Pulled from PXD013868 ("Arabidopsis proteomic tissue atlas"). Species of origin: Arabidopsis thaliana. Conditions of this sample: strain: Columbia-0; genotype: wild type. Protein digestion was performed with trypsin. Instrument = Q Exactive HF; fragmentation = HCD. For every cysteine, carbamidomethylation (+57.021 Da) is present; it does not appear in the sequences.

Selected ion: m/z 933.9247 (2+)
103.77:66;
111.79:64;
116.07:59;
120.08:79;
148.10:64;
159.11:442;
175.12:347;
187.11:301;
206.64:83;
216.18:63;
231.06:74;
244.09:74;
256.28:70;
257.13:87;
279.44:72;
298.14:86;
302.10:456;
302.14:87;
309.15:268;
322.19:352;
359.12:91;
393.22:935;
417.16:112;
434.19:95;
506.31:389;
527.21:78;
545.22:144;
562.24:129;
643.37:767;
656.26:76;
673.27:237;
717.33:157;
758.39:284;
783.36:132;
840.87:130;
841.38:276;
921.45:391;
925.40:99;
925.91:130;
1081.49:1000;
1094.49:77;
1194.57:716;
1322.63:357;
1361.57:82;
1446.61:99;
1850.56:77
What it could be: {"SVDDQQLCYDHLAFR": "confident"}
Modified residues: only the fixed ones; Chemical formula: C80H119N23O27S; Calculated monoisotopic mass: 1865.8366 Da; Precursor error: -1.0 ppm; Explained intensity: 79%; Bonds covered: 13 of 14; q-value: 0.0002; Taxon: Arabidopsis thaliana; Residues whose order the peaks leave open: S1-V2
Explained peaks: 120.08 imm. F; 159.11 a2; 175.12 y1; 187.11 b2; 231.06 int(DD); 244.09 int(DQ); 257.13 int(QQ); 302.14 b3; 322.19 y2; 359.12 int(DDQ); 393.22 y3; 417.16 b4; 506.31 y4; 527.21 b5-H2O; 545.22 b5; 643.37 y5; 656.26 b6-NH3; 673.27 b6; 717.33 y11-NH3++; 758.39 y6; 783.36 y12++; 840.87 y13++; 921.45 y7; 925.40 parent-NH3++; 925.91 parent-NH3++ isotope; 1081.49 y8; 1194.57 y9; 1322.63 y10